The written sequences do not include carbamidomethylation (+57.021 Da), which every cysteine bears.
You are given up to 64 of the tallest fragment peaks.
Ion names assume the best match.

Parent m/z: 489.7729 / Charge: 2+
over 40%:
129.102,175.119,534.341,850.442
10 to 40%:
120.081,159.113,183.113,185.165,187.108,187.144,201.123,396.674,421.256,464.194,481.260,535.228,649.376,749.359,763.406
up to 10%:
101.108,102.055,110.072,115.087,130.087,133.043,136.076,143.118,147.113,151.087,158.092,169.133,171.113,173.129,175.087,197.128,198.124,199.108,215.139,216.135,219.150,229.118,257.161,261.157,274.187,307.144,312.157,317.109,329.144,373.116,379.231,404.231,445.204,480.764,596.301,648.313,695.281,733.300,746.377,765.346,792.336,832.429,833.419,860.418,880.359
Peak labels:
* 101.108 = a1+
* 120.081 = Imm-F
* 158.092 = y1-NH3+
* 175.119 = y1+
* 198.124 = b2-H2O+
* 199.108 = b2-NH3+
* 216.135 = b2+
* 257.161 = y2-NH3+
* 274.187 = y2+
* 317.109 = internal SND
* 404.231 = y3-NH3+
* 421.256 = y3+
* 445.204 = b4+
* 480.764 = p-H2O++
* 481.260 = p-NH3++
* 534.341 = y4+
* 746.377 = y6-NH3+
* 763.406 = y6+
* 832.429 = y7-H2O+
* 833.419 = y7-NH3+
* 850.442 = y7+
Top candidate: KSNDIFVR
Probability correct: 0.99
Chemical formula: C43H71N13O13; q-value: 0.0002; Source protein: Cystatin (CYT, B5X5W9); Precursor neutral mass: 977.531 Da; Residues whose order the peaks leave open: N3-D4
Likely co-fragmented peptide: EVTLACER, charge 2, m/z 489.24; its peaks: b2+ 229.118, y3+ 464.194, y4+ 535.228, y5+ 648.313, y6+ 749.359

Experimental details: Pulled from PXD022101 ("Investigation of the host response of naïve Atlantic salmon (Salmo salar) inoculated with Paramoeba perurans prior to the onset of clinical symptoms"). Organism of origin: Salmo salar. The proteins underwent trypsin digestion. The peptide ions were fragmented by HCD; the mass spectrometer was Q Exactive.